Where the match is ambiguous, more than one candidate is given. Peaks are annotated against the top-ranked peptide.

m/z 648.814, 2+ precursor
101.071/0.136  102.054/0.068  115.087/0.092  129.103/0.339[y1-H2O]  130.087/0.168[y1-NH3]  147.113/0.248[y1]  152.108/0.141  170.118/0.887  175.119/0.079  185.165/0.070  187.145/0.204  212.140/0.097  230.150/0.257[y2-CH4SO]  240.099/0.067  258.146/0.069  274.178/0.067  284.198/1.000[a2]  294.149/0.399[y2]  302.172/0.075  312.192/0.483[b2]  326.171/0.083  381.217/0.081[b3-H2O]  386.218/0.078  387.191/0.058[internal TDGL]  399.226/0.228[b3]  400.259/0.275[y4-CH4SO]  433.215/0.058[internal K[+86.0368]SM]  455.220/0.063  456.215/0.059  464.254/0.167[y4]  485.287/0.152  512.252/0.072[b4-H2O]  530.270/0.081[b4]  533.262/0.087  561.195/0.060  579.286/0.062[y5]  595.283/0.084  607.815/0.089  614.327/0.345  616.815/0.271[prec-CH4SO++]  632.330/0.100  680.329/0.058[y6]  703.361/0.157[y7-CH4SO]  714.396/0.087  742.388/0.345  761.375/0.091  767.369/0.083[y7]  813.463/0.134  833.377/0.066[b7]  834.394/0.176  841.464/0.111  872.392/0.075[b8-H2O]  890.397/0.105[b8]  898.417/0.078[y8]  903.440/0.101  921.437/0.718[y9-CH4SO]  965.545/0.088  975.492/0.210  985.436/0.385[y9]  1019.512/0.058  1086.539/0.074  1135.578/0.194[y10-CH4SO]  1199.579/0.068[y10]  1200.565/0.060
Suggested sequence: PK[+86.0368]SMSTDGLM[+15.9949]K, 0.90
Formula: C53H93N13O20S2
Intensity explained: 57%
Bonds covered: 10 of 10
Protein: Citrate synthase, mitochondrial (Cs, Q9CZU6)
Protein's organism: Mus musculus
Neutral mass: 1295.613 Da
Residues whose order the peaks leave open: none

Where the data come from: The sample derives from Mus musculus. The proteins had been digested by trypsin. Acquisition details: instrument Q Exactive Plus, fragmentation HCD.